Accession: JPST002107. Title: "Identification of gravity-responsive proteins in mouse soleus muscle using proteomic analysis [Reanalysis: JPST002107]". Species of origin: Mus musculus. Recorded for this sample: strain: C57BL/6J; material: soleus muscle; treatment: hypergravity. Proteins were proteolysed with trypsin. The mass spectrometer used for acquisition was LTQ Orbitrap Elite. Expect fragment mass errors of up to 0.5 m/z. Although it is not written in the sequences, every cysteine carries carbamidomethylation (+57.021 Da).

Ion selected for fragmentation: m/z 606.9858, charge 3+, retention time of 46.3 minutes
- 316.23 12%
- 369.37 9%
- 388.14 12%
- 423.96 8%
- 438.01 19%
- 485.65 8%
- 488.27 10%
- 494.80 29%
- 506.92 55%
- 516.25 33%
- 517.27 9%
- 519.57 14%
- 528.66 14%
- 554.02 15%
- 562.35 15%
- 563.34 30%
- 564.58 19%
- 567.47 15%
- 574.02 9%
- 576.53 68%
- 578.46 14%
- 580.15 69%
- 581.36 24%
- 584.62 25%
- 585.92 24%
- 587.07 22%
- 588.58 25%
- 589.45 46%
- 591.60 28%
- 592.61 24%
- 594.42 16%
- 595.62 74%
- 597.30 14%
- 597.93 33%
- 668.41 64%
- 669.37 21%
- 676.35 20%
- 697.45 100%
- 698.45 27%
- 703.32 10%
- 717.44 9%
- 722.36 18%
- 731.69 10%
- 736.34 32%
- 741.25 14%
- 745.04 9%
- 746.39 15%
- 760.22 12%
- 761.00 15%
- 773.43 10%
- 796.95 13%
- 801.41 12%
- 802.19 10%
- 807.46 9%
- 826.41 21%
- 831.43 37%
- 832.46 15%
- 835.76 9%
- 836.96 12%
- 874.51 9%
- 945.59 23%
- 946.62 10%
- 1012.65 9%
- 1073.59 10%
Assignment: KKALSSMGANYSSYLAK
Reliability: 99%
Other candidates: none
Elemental formula: C80H131N21O25S
Theoretical neutral mass: 1817.9346 Da
Explained intensity: 26%
Bond coverage: 6 of 16
From protein: Troponin T, fast skeletal muscle (Tnnt3, Q9QZ47)
Order not shown by the fragments: K1-M7, G8-A9, S12-Y14, A16-K17
Fragment ions:
y6 668.41
y7 831.43
y8 945.59
y10 1073.59
b9 874.51
b9^2+ 438.01
b10^2+ 494.80
b11^2+ 576.53
b14^2+ 745.04
b15^2+ 801.41
b6-H2O 597.30
b7 or y14^2+ 746.39
b16^2+ or y16-H2O^2+ 836.96
y6 iso1 669.37
y7 iso1 832.46
y8 iso1 946.62